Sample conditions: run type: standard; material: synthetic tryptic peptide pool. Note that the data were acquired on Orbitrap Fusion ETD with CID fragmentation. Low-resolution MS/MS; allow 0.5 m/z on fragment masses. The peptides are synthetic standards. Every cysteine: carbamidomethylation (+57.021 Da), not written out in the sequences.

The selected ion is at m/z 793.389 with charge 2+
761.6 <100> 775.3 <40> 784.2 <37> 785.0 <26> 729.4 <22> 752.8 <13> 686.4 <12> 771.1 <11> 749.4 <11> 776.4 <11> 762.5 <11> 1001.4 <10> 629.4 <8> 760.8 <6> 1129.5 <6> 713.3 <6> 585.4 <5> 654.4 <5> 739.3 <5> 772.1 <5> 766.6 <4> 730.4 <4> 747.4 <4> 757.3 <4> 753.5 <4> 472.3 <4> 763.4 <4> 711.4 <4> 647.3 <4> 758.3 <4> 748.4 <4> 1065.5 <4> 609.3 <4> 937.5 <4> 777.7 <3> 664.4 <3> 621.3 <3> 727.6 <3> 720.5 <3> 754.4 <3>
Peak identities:
- y9, 1001.4
- y10, 1129.5
- y11 2+, 629.4
- y12 2+, 686.4
- b5, 585.4
- prec-H2O 2+, 784.2
Interpretation: TLNKQGM(ox)M(ox)MSIATK (less likely); TLNKQGM(ox)MM(ox)SIATK (less likely); TLNKQGMM(ox)M(ox)SIATK (less likely)
These differ only in where the modification sits.
Neutral mass: 1584.763 Da